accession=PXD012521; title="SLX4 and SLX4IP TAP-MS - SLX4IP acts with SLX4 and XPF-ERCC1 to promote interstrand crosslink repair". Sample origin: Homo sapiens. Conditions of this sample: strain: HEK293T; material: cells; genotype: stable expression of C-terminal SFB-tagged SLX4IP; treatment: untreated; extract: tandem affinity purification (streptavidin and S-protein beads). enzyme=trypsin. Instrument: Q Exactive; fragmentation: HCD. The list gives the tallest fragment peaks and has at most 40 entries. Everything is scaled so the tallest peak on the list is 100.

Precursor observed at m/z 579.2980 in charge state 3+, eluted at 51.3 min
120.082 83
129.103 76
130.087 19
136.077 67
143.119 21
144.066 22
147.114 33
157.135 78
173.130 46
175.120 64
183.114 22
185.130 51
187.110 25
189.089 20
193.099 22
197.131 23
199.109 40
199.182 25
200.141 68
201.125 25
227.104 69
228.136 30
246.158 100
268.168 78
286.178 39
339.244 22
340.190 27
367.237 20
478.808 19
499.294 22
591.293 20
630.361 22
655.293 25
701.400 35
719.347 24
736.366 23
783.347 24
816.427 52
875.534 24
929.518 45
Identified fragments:
y1	175.120
y2	246.158
y5	655.293
y6	783.347
b2	185.130
b3	286.178
y5-CH4SO	591.293
b3-H2O	268.168
b4-H2O	367.237
a2	157.135
int PEL	340.190
F immonium	120.082
Match: ALTVPELTQQM(ox)FDAR (highly likely, 90%)
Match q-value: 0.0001 | Taxon: Homo sapiens | Neutral mass: 1734.872 Da | Order not fixed by the main ion series: A1-L2, V4-Q9, M11-D13